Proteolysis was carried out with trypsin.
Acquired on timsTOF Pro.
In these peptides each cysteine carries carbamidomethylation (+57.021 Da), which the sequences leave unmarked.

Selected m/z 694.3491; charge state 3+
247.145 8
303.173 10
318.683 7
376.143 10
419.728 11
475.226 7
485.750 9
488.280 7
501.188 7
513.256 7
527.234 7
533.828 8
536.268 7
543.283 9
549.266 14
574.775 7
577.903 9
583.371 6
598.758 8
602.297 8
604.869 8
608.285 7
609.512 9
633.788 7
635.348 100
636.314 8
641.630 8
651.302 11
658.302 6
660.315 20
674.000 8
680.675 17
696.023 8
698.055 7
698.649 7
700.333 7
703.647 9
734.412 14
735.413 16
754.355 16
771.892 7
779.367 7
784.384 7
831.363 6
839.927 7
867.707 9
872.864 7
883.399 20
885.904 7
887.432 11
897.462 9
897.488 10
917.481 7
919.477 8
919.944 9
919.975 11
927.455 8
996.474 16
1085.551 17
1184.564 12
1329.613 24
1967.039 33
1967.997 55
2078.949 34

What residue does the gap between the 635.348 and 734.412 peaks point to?
Gap: 99.064 | Match: valine (V) | Residue mass: 99.068

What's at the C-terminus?
R, that is, arginine.

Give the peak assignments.
488.280 [y4], 635.348 [y5 +F], 734.412 [y6 +V], 897.488 [y7 +Y], 1085.551 [y9 +TS], 543.283 [y9(2+)], 919.944 [y15(2+)], 883.399 [b7], 996.474 [b8 +I], 549.266 [b9(2+) +T], 1184.564 [b10 +S], 1329.613 [b11-18]

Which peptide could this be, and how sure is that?
LEYPHDQITSYVFDVVR
Probability: 0.99
Runners-up: nothing close

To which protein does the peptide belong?
Regulator of protease activity HflC, stomatin/prohibitin superfamily (SAMN05444388_108186, A0A1M5RKL2), residues 102 to 118.

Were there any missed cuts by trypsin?
None.